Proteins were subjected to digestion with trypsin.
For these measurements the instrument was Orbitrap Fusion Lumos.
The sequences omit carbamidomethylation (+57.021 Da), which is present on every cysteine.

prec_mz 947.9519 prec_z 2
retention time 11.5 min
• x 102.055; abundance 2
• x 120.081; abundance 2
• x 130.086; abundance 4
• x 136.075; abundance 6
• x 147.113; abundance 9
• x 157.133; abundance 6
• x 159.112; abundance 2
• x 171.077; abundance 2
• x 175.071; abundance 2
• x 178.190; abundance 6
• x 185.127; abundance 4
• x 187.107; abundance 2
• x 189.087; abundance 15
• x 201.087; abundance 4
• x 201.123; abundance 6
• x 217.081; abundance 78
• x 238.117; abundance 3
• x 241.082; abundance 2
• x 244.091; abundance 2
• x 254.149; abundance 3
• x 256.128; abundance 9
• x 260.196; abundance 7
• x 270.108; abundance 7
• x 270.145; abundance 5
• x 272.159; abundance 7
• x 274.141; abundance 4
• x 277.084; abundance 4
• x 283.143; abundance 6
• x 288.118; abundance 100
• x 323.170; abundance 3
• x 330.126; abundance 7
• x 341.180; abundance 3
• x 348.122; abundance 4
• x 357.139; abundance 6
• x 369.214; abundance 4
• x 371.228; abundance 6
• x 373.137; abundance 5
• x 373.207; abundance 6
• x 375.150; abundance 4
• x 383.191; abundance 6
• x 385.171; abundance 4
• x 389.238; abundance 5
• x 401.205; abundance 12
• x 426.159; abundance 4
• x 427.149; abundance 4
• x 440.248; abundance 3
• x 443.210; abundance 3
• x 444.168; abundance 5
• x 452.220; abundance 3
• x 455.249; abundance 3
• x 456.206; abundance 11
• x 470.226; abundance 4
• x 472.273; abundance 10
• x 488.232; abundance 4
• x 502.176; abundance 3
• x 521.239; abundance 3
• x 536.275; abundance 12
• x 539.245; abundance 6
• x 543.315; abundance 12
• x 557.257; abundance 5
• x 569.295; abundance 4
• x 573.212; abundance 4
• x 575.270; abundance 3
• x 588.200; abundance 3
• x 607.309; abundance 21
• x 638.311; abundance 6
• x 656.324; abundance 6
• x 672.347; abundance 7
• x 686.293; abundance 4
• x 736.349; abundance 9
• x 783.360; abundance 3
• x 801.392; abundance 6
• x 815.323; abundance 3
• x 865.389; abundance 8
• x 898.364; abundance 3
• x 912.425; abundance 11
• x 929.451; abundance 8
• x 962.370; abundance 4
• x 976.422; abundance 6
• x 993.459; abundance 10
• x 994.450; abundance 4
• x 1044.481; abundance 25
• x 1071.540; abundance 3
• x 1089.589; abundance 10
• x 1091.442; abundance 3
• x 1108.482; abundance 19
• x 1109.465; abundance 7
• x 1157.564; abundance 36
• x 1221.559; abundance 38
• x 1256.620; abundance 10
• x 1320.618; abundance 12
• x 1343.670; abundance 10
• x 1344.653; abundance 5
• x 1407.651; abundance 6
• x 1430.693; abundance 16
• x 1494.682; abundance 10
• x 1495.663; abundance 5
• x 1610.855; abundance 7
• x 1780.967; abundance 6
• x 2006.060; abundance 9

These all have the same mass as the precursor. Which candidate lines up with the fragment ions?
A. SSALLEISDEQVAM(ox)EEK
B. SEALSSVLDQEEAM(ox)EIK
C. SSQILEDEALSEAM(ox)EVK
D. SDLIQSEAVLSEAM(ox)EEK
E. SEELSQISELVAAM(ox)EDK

B.

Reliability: near certain
Annotated peaks:
ion	m/z
imm(E)	102.06
y(1)-NH3	130.09
y(1)	147.11
int AL-CO	157.13
int SV-CO	159.11
int SS	175.07
int AL	185.13
int SV	187.11
a(2)	189.09
int EA	201.09
int LS	201.12
b(2)	217.08
int DQ	244.09
int ALS-H2O	254.15
int SSV-H2O	256.13
y(2)	260.20
b(3)-H2O	270.11
int ALS	272.16
int SSV	274.14
int M(ox)E	277.08
b(3)	288.12
int EEA	330.13
int EAM(ox)	348.12
y(3)-H2O	371.23
int DQE	373.14
a(4)	373.21
b(4)-H2O	383.19
y(3)	389.24
b(4)	401.21
b(5)-H2O	470.23
y(4)-CH4SO	472.27
b(5)	488.23
int DQEE	502.18
y(4)	536.28
y(5)-CH4SO	543.32
b(6)-H2O	557.26
b(6)	575.27
y(5)	607.31
b(7)-H2O	656.32
y(6)	736.35
y(7)-CH4SO	801.39
y(7)	865.39
y(8)-CH4SO	929.45
y(8)-NH3	976.42
y(8)	993.46
y(9)-CH4SO	1044.48
y(9)-NH3	1091.44
y(9)	1108.48
y(10)-CH4SO	1157.56
y(10)	1221.56
y(11)	1320.62
y(12)-CH4SO	1343.67
y(12)	1407.65
y(13)-CH4SO	1430.69
y(13)	1494.68